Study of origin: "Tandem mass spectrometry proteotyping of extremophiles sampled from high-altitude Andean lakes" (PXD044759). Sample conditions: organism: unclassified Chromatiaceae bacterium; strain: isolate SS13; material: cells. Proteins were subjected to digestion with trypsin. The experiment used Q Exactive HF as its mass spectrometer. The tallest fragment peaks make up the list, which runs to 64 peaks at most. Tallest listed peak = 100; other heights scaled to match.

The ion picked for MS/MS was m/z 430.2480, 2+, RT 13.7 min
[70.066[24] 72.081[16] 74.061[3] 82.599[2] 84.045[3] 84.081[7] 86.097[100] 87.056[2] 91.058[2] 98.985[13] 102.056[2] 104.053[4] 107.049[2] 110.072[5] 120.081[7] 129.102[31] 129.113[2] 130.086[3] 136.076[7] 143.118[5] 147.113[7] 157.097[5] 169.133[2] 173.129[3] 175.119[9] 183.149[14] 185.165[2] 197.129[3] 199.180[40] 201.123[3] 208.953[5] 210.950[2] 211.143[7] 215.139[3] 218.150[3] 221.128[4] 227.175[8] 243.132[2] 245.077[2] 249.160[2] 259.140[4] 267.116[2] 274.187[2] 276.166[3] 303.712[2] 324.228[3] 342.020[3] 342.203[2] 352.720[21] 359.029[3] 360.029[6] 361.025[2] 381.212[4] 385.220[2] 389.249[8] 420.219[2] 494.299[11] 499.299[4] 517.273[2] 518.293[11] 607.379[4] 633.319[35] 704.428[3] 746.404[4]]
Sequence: LIDEITR - weak; alternatively LLDELTR - weak
Measured neutral mass: 858.481 Da
Marked peaks (top candidate): 175.119: y(1) | 276.166: y(2) | 389.249: y(3) | 518.293: y(4) | 633.319: y(5) | 746.404: y(6) | 227.175: b(2) | 342.203: b(3) | 259.140: y(2)-17 | 199.180: a(2) | 197.129: int IT-18 | 215.139: int IT | 243.132: int EI | 245.077: int DE | 74.061: Imm-T | 84.045: Imm-E-18 | 86.097: Imm-L/I | 102.056: Imm-E | 129.113: Imm-R